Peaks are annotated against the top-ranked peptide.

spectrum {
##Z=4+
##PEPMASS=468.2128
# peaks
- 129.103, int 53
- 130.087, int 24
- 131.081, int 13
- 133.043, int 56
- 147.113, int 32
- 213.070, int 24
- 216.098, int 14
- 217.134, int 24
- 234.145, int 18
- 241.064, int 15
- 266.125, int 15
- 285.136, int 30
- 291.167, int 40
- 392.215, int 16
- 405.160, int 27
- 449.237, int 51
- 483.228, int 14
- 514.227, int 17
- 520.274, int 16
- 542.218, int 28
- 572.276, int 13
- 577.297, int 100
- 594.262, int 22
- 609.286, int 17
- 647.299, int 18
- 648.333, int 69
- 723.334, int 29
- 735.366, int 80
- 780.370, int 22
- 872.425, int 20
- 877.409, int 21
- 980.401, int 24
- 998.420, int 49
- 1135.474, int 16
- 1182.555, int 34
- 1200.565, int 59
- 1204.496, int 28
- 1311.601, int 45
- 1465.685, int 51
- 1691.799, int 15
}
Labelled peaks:
147.113,y1 +K
234.145,y2 +S
291.167,y3 +G
392.215,y4 +T
449.237,y5 +G
520.274,y6 +A
577.297,y7 +G
648.333,y8 +A
735.366,y9 +S
872.425,y10 +H
572.276,y13^2 +GVD
1200.565,y14 +G
1465.685,y16 +HQ
405.160,b3 +C(cam)PF
542.218,b4 +H
998.420,b9
1135.474,b10 +H
129.103,y1-H2O
130.087,y1-NH3
1182.555,y14-H2O
1311.601,y15-NH3
1691.799,y18-H2O
980.401,b9-H2O
1204.496,b11-H2O
133.043,a1
514.227,a4
216.098,internal SAG
266.125,internal HQ
285.136,internal FH
Peptide: C(cam)PFHQGGVDHSAGAGTGSK - confident, 99%
Modifications: carbamidomethylation on C1
Molecular formula: C77H116N26O27S
Calculated mass: 1868.8224 Da
Share of listed intensity explained: 83%
Bond coverage: 14 of 18
Neutral mass: 1868.822 Da
Stretches of unproven order: C1-F3, G7-D9

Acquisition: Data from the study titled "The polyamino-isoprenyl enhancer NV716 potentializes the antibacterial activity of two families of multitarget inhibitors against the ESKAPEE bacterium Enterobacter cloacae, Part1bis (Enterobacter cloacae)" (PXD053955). Biological source: Enterobacter cloacae. Conditions of this sample: strain: ATCC 23355; material: cell lysate; extract: streptavidin enrichment of click-labelled proteins. Digestion of the proteins employed trypsin. The experiment used Q Exactive Plus as its mass spectrometer. These are deconvoluted peaks, so an ion of higher charge, the precursor included, can appear at its 1+ m/z.